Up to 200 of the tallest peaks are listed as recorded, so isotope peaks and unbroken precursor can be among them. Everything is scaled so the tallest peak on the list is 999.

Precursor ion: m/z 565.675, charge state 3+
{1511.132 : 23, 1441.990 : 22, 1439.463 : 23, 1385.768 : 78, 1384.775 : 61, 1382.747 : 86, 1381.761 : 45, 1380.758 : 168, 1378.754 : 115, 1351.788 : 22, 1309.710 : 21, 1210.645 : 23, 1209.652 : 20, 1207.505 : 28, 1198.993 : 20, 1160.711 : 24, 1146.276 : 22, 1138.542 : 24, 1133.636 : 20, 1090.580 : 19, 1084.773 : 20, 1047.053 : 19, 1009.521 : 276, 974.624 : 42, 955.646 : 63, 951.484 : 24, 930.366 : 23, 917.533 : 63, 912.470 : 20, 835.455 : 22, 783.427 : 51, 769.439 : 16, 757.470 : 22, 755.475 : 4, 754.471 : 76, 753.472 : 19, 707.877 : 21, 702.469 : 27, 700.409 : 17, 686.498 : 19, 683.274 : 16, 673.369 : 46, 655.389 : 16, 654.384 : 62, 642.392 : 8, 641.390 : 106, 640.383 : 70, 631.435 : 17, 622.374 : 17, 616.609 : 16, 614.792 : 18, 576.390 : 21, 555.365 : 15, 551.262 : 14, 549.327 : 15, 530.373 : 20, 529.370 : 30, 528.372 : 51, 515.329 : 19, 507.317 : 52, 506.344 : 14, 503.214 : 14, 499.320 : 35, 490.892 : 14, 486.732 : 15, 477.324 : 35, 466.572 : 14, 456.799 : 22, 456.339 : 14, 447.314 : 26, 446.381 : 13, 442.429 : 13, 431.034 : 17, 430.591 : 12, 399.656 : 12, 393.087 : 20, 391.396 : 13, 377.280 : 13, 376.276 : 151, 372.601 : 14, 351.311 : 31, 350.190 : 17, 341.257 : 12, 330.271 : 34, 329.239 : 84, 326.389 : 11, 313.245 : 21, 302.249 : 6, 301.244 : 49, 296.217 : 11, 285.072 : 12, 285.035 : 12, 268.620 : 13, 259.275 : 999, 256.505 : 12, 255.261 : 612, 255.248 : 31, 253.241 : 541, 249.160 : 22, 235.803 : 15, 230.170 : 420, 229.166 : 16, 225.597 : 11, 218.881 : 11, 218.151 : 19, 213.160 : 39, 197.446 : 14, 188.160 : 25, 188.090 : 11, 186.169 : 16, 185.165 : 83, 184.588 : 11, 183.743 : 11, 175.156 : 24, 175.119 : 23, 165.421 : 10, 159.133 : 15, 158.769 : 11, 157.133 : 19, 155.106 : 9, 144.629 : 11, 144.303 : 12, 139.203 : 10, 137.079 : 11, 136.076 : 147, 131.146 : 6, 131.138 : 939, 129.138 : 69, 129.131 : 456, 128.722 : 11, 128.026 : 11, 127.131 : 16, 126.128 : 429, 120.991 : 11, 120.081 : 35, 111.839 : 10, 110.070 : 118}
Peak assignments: 376.276 y1 +K[TMT6plex], 507.317 y2 +M, 654.384 y3 +F, 783.427 y4 +E, 912.470 y5 +E, 1009.521 y6 +P, 329.239 b1 +[TMT6plex]-V, 686.498 b2 +K[TMT6plex], 456.799 b4++ +PE, 301.244 a1, 120.081 imm. F, 230.170 whole tag, 126.128 reporter, 127.131 reporter, 129.131 reporter, 129.138 reporter, 131.138 reporter, 131.146 reporter, 302.249 a1 M+1, 377.280 y1 M+1, 655.389 y3 M+1
Matches: {"[TMT6plex]-VK[TMT6plex]PEEFMK[TMT6plex]": 0.90}
Modifications: a TMT 6/10/11-plex tag on the N-terminus, a TMT 6/10/11-plex tag on K2 and a TMT 6/10/11-plex tag on K8; Monoisotopic mass: 1694.0045 Da; Intensity explained: 38%; Neutral mass: 1694.003 Da; Order taken from the database: none

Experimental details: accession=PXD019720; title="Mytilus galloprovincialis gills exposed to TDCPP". The sample was prepared from Mytilus galloprovincialis. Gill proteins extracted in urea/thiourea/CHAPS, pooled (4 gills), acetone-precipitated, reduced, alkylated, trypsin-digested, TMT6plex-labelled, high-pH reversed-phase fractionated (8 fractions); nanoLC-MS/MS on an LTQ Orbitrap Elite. Digest: trypsin. The instrument in this experiment was LTQ Orbitrap Elite.